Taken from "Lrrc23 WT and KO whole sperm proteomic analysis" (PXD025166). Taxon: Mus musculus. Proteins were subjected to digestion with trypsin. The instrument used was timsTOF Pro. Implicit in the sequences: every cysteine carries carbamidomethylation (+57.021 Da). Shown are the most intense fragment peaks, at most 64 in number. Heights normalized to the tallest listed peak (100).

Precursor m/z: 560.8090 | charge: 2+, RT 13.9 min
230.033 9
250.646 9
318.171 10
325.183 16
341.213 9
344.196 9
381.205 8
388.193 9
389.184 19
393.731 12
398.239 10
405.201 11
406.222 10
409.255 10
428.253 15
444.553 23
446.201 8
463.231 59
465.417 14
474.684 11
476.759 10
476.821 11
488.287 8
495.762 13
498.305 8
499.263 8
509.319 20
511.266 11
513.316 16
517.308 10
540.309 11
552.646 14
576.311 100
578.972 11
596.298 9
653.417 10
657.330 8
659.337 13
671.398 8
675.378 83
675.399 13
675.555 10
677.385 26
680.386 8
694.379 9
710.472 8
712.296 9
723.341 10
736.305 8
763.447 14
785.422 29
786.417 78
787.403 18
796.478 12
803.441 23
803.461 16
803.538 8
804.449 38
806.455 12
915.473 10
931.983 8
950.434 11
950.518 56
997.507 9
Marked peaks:
463.231  y4
576.311  y5 +L
675.378  y6 +V
803.441  y7 +Q
950.518  y8 +F
389.184  y3-NH3
446.201  y4-NH3
786.417  y7-NH3
398.239  internal QVLG
488.287  internal IFQV
Proposed peptide: GIFQVLGQMK
Match confidence: confident
Monoisotopic mass: 1119.6111 Da
Bond coverage: 5 of 9
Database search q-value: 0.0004
From protein: T-complex protein 11 (Tcp11, Q01755)
Taxon: Mus musculus
Neutral mass: 1119.603 Da